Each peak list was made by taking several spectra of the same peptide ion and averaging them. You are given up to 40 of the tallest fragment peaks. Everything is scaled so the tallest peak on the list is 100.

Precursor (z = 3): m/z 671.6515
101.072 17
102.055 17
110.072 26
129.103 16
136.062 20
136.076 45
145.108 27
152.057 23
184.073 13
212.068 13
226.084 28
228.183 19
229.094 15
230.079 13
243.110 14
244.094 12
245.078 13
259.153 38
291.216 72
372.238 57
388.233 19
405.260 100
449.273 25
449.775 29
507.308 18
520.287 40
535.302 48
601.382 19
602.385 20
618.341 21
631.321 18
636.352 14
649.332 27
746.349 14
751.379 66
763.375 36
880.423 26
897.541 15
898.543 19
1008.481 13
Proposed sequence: (itraq4)-NIYTDEQNQNEDNK(itraq4)
Confidence: 99%
Chemical formula: C77[13C]6H129N23[15N]2O33
Monoisotopic mass: 2011.9327 Da
Intensity explained: 75%
Cleavages seen: 12 of 13
Explained peaks:
* 291.216 = y1
* 405.260 = y2
* 520.287 = y3
* 649.332 = y4
* 763.375 = y5
* 259.153 = b1
* 372.238 = b2
* 535.302 = b3
* 636.352 = b4
* 751.379 = b5
* 880.423 = b6
* 1008.481 = b7
* 388.233 = y2-NH3
* 631.321 = y4-H2O
* 746.349 = y5-NH3
* 618.341 = b4-H2O
* 507.308 = a3
* 226.084 = internal NE-H2O
* 230.079 = internal DN
* 243.110 = internal QN
* 244.094 = internal NE
* 245.078 = internal DE
* 101.072 = imm. Q
* 102.055 = imm. E
* 136.076 = imm. Y
* 145.108 = cleaved tag

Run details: Source species: Plasmodium falciparum. The fragmentation method was HCD.